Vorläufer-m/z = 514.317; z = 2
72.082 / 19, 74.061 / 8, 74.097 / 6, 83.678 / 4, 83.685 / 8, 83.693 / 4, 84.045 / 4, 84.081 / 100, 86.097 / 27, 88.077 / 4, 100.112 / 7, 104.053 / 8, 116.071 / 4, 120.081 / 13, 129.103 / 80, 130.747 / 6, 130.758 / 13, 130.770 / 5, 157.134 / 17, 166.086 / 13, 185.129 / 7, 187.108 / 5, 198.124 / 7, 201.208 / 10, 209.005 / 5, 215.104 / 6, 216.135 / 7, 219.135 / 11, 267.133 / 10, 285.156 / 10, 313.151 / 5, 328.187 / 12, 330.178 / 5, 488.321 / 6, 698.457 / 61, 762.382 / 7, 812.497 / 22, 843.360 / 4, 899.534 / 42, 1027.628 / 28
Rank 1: KSNPIIRTV
Estimated confidence: 99%
PTMs: none
Elemental formula: C45H82N14O13
Intensity explained: 56%
Cleavages seen: 5 of 8
Source protein: NADH-cytochrome b5 reductase 3 (CYB5R3, P00387)
Organism: Homo sapiens
Measured neutral mass: 1026.619 Da
Peaks accounted for:
- y2, 219.135
- y4, 488.321
- y6, 698.457
- y7, 812.497
- y8, 899.534
- b2, 216.135
- b3, 330.178
- b2-H2O, 198.124
- b3-NH3, 313.151
- precursor, 1027.628
- immonium V, 72.082
- immonium T, 74.061
- immonium K-NH3, 84.081
- immonium L/I, 86.097

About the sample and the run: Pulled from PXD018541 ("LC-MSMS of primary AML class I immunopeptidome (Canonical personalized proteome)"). Origin (species): Homo sapiens. The study sought tumor-specific antigens for an anti-leukemia vaccine by deep profiling of MHC class I-presented peptides from primary acute myeloid leukemia samples of 19 patients. Immunopeptidomes were searched against personalized canonical proteomes derived from each patient's RNA sequencing. One patient sample was expanded as a xenograft tumor in immunodeficient mice. Sample details: material: leukemic blasts; clinical group: acute myeloid leukemia; extract: MHC class I peptides. Proteolytic digestion was not part of the sample preparation. The experiment used Q Exactive HF as its mass spectrometer.